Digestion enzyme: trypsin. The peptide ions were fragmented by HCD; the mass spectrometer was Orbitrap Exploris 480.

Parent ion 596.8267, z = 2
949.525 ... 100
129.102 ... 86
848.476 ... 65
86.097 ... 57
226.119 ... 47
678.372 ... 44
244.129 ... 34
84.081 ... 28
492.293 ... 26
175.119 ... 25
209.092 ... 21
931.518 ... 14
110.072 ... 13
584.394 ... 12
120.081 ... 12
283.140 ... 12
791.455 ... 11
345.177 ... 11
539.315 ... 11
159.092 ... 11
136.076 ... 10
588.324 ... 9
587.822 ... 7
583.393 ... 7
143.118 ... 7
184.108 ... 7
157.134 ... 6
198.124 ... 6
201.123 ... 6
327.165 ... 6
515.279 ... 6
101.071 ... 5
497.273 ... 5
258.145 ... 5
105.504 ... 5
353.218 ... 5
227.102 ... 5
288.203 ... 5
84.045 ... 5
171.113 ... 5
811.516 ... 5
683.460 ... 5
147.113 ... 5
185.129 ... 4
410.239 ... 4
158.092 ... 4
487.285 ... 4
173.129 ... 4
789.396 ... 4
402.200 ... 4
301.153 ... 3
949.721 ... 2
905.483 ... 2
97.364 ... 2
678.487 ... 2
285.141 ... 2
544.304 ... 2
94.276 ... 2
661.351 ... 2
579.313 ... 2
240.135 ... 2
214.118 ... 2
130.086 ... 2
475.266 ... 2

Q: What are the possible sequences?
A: DKTGLWGFIR
Confidence: 99%

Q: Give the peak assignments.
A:
ion	m/z
y1	175.119
y2	288.203
y4	492.293
y5	678.372
y6	791.455
y7	848.476
y8	949.525
y8^2	475.266
y9^2	539.315
b2	244.129
b3	345.177
b4	402.200
b5	515.279
b5^2	258.145
y1-17	158.092
y5-17	661.351
y8-18	931.518
b2-18	226.119
b2-17	227.102
b3-18	327.165
b5-18	497.273
a5	487.285
p-18^2	587.822
internal GL-28	143.118
internal GL	171.113
immonium K-17	84.081
immonium L/I	86.097
immonium F	120.081
immonium W	159.092
p-18^2 13C	588.324

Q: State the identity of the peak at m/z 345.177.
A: Ion b3 is the peak at m/z 345.177: the first 3 residues (DKT), charge 1+.

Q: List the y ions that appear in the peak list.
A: y1, y2, y4, y5, y6, y7, y8 and y9.

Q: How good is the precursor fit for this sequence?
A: The deviation from the calculated m/z of 596.8273 is -1.0 ppm.